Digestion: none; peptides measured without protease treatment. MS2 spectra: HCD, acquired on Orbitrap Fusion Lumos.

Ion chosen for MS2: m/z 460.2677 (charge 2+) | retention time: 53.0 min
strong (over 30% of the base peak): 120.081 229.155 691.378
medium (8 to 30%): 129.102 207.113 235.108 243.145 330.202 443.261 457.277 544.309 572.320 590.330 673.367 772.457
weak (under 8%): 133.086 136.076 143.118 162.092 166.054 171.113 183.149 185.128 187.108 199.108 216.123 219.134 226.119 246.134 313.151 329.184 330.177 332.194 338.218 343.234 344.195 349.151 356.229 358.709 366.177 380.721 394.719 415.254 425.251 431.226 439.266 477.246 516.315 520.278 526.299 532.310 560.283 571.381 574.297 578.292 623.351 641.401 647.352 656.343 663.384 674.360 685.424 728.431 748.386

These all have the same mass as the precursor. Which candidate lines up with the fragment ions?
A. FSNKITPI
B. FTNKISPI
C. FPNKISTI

A: FSNKITPI. Matched b and y ion counts: 11 for A, 5 for B and 3 for C.

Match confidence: 99%
Assignments: 229.16 = y2, 330.20 = y3, 571.38 = y5, 685.42 = y6, 772.46 = y7, 235.11 = b2, 349.15 = b3, 477.25 = b4, 590.33 = b5, 691.38 = b6, 394.72 = b7 2+, 572.32 = b5-H2O, 673.37 = b6-H2O, 207.11 = a2, 663.38 = a6, 171.11 = internal TP-CO, 199.11 = internal TP, 243.15 = internal NK, 330.18 = internal SNK, 343.23 = internal KIT, 356.23 = internal NKI, 443.26 = internal SNKI, 457.28 = internal NKIT, 120.08 = imm F